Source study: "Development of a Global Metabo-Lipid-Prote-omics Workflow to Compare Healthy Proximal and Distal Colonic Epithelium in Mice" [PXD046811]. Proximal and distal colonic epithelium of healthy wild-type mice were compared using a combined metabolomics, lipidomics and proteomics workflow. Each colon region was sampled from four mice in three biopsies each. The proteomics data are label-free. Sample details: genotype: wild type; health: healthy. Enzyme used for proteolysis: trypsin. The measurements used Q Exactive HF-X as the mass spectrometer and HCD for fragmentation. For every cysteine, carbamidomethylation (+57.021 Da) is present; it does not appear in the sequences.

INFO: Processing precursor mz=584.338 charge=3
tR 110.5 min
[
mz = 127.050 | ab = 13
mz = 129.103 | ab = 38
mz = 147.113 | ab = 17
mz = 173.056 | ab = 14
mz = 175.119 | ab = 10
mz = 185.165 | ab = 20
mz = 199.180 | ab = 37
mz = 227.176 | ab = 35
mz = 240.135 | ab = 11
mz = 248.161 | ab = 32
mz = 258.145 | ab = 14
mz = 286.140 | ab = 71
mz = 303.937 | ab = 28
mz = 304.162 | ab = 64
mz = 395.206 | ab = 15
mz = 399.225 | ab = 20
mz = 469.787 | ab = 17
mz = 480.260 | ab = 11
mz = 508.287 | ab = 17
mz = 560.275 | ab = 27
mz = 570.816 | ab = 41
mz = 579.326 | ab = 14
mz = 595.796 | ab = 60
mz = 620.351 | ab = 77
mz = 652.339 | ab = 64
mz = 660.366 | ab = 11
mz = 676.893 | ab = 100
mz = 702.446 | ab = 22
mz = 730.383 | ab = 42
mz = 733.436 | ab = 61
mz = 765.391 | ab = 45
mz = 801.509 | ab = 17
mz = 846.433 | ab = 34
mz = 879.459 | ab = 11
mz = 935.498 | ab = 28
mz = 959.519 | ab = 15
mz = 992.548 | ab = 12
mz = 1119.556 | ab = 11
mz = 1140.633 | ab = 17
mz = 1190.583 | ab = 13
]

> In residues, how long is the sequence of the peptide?
16 residues.

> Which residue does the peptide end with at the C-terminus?
It is lysine (K).

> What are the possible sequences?
GDILLVSDHVVELLTK
Probability: 99%

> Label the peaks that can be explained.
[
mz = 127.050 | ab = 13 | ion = n/a
mz = 129.103 | ab = 38 | ion = y1-H2O
mz = 147.113 | ab = 17 | ion = y1
mz = 173.056 | ab = 14 | ion = b2
mz = 175.119 | ab = 10 | ion = n/a
mz = 185.165 | ab = 20 | ion = n/a
mz = 199.180 | ab = 37 | ion = int(IL-CO)
mz = 227.176 | ab = 35 | ion = int(IL)
mz = 240.135 | ab = 11 | ion = n/a
mz = 248.161 | ab = 32 | ion = y2
mz = 258.145 | ab = 14 | ion = a3
mz = 286.140 | ab = 71 | ion = b3
mz = 303.937 | ab = 28 | ion = n/a
mz = 304.162 | ab = 64 | ion = n/a
mz = 395.206 | ab = 15 | ion = n/a
mz = 399.225 | ab = 20 | ion = b4
mz = 469.787 | ab = 17 | ion = y8²⁺
mz = 480.260 | ab = 11 | ion = n/a
mz = 508.287 | ab = 17 | ion = n/a
mz = 560.275 | ab = 27 | ion = n/a
mz = 570.816 | ab = 41 | ion = y10²⁺
mz = 579.326 | ab = 14 | ion = n/a
mz = 595.796 | ab = 60 | ion = n/a
mz = 620.351 | ab = 77 | ion = y11²⁺
mz = 652.339 | ab = 64 | ion = n/a
mz = 660.366 | ab = 11 | ion = n/a
mz = 676.893 | ab = 100 | ion = y12²⁺
mz = 702.446 | ab = 22 | ion = y6
mz = 730.383 | ab = 42 | ion = n/a
mz = 733.436 | ab = 61 | ion = y13²⁺
mz = 765.391 | ab = 45 | ion = n/a
mz = 801.509 | ab = 17 | ion = y7
mz = 846.433 | ab = 34 | ion = n/a
mz = 879.459 | ab = 11 | ion = n/a
mz = 935.498 | ab = 28 | ion = n/a
mz = 959.519 | ab = 15 | ion = n/a
mz = 992.548 | ab = 12 | ion = n/a
mz = 1119.556 | ab = 11 | ion = n/a
mz = 1140.633 | ab = 17 | ion = y10
mz = 1190.583 | ab = 13 | ion = n/a
]
Probably co-isolated: VSHALAEGLGVIACIGEKLDER (4+, m/z 585.06): 175.119 is y1 | 304.162 is y2 | 395.206 is b4 | 508.287 is b5 | 579.326 is b6 | 660.366 is y5 | 765.391 is b8 | 846.433 is y7 | 935.498 is b10 | 959.519 is y8 | 1190.583 is y10